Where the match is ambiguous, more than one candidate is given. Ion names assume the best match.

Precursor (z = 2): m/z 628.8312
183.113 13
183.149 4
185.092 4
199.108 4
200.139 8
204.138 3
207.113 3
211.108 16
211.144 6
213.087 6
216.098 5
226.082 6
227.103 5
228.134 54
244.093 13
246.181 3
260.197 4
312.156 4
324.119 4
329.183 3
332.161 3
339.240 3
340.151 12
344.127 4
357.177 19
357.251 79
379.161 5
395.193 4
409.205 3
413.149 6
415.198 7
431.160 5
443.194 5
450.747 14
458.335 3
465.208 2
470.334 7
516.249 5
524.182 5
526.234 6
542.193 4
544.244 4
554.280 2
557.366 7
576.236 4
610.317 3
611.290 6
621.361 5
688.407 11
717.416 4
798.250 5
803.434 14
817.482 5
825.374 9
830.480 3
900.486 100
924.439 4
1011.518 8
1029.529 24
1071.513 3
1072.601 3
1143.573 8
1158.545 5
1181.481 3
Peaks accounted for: y2 = 260.197, y3 = 357.251, y4 = 470.334, y5 = 557.366, y6 = 688.407, y7 = 803.434, y8 = 900.486, y8²⁺ = 450.747, y9 = 1029.529, y10 = 1143.573, b2 = 228.134, b3 = 357.177, y3-H2O = 339.240, y9-H2O = 1011.518, b2-NH3 = 211.108, b3-NH3 = 340.151, a2 = 200.139, a3 = 329.183, internal IP-CO = 183.149, internal PD-CO = 185.092, internal EP-CO = 199.108, internal IP = 211.144, internal PD = 213.087, internal NE-CO = 216.098, internal NE-H2O = 226.082, internal EP = 227.103, internal NE = 244.093, internal PDM = 344.127, internal PDMS = 431.160, internal PDMSI = 544.244
Call: LNEPDMSIPLK (prob. 99%)
PTMs: none
Chemical formula: C55H93N13O18S
Theoretical neutral mass: 1255.6482 Da
Backbone bonds with an ion: 9 of 10
Taxon: Saccharomyces cerevisiae
Residues whose order the peaks leave open: L10-K11

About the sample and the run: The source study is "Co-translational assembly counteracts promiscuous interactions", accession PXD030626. The sample was sourced from Saccharomyces cerevisiae. The sample: material: affinity pull-down eluate. Digested with trypsin. Analysis was carried out on Orbitrap Fusion Lumos. Note that fragments of known charge are reported as if singly charged.